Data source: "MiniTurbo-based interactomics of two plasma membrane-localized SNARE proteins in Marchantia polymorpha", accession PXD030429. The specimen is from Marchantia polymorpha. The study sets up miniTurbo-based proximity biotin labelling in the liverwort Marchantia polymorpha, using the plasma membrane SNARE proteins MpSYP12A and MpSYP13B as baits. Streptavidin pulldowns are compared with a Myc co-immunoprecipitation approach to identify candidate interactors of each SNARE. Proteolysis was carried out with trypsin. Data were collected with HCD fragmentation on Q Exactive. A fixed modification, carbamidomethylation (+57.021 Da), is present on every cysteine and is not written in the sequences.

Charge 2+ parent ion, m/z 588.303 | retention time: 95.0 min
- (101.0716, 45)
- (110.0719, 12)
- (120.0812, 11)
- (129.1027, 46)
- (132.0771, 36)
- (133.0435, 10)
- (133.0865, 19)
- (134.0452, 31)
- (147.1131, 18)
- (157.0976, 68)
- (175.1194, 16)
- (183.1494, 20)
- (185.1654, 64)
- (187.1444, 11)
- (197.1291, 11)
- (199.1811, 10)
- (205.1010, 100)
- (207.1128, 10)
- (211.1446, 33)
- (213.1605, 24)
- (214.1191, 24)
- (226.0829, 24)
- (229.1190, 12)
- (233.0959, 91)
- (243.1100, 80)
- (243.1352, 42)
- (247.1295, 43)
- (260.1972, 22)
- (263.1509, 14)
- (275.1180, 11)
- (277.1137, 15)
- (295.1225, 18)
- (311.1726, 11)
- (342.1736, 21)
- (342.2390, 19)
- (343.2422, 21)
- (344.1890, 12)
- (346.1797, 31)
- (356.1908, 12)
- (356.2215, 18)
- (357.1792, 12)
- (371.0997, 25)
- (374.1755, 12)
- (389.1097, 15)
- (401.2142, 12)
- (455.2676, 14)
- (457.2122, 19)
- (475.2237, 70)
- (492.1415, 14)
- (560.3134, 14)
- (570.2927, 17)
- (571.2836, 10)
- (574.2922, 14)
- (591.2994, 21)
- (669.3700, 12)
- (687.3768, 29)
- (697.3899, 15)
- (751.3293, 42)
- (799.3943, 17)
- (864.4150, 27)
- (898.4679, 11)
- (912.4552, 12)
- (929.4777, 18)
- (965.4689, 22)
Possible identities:
* TMLEIVNQLD, very high, 99%
Modified residues: none | Elemental formula: C50H86N12O18S | Intensity explained: 36% | Cleavages seen: 6 of 9 | From protein: AAA+ ATPase domain-containing protein (AXG93_4324s1190, A0A176W1N3) | Location: 291-300 | Organism: Marchantia polymorpha | Specificity: one end was not made by the enzyme
Annotated peaks:
101.07	imm Q
134.05	y1
205.10	a2
229.12	y2-H2O
233.10	b2
247.13	y2
346.18	b3
356.19	int(NQL)
356.22	int(LEI)
357.18	y3-H2O
374.18	int(MLE)
457.21	b4-H2O
475.22	b4
570.29	b5-H2O
669.37	b6-H2O
687.38	b6
912.46	b8-NH3
929.48	b8